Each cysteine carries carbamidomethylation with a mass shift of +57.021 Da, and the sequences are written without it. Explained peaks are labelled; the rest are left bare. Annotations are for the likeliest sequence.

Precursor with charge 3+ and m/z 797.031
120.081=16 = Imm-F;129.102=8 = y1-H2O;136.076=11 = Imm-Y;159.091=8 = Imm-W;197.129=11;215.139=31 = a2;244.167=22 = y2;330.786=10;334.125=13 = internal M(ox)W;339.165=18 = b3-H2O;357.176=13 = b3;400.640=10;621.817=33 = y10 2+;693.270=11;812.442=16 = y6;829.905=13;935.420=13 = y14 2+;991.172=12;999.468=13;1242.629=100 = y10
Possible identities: {"ELNYFM(ox)WM(ox)PGFEWRPEPK": "probable, 90%"}
PTMs: oxidation on M6 and oxidation on M8
Elemental formula: C113H153N25O29S2
Calculated mass: 2388.0707 Da
Bonds covered: 5 of 17
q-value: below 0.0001
Protein's organism: Toxoplasma gondii
Measured neutral mass: 2388.071 Da
Order not fixed by the main ion series: E1-N3, F5-M8, P9-E12, W13-E16, P17-K18

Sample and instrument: Organism(s): Toxoplasma gondii ME49. Conditions of this sample: strain: ME49; extract: in-gel tryptic digest. Proteins were digested with trypsin. Instrument | Orbitrap Eclipse.